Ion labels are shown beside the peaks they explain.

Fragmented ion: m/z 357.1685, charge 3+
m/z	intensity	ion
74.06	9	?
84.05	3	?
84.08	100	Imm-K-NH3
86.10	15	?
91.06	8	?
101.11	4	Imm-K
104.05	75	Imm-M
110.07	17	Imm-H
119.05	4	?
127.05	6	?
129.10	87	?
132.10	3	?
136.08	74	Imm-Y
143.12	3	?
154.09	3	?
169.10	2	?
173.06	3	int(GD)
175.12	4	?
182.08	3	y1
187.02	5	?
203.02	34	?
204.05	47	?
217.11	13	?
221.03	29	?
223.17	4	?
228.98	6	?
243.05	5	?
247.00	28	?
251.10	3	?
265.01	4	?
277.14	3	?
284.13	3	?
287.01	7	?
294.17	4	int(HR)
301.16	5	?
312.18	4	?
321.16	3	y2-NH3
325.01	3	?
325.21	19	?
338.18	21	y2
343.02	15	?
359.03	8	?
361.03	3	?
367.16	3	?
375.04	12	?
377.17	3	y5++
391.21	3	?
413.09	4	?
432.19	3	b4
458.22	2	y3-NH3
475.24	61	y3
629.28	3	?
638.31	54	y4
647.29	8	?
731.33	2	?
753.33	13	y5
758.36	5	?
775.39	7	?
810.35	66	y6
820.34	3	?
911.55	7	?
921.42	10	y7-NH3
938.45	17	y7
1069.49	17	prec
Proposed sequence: MKGDYHRY
Estimated confidence: near certain, 99%
Other possibilities: none
Modified residues: none
Molecular formula: C47H68N14O13S
Precursor mass error: +2.4 ppm
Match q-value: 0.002
Residues the ladder does not order: none

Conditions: Sample: Homo sapiens. Sample conditions: extract: MHC class I immunoprecipitated peptides. Protease digestion: not performed. Note that the instrument was orbitrap.